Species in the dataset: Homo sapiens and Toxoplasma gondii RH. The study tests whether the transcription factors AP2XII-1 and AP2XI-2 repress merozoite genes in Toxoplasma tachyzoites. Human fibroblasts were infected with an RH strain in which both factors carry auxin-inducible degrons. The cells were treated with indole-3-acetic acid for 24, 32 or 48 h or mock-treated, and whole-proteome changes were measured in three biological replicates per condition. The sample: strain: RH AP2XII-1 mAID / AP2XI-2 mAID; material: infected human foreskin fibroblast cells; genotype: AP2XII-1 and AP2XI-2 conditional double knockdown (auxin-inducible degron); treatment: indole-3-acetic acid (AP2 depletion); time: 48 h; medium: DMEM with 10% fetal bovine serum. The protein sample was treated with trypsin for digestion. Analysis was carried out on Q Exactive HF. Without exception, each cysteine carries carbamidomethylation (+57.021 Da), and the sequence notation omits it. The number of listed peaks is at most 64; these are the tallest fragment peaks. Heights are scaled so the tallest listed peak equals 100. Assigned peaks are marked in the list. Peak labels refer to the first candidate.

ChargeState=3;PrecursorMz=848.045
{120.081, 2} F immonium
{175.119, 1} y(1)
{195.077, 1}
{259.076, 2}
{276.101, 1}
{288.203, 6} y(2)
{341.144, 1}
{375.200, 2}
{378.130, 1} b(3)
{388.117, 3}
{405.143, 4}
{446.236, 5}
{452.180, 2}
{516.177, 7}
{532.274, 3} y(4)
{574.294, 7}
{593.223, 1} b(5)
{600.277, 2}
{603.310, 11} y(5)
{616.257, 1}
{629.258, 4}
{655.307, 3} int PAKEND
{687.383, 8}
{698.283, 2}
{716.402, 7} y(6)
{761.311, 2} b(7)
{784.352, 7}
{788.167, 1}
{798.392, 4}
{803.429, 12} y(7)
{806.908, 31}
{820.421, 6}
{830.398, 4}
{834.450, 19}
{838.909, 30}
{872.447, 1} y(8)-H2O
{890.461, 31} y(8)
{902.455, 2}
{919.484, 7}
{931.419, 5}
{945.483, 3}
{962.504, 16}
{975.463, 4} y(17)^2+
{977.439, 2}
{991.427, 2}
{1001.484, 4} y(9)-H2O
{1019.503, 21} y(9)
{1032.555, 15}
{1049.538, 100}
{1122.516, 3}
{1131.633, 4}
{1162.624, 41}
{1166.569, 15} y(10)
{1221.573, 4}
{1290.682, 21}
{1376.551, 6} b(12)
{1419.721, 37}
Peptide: FDDTNPAKENDEFESSIAEDLR
Est. probability: 99%
Modified residues: none
Theoretical neutral mass: 2541.1143 Da
Intensity explained: 24%
Cleavages seen: 12 of 21
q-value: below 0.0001
Observed mass: 2541.113 Da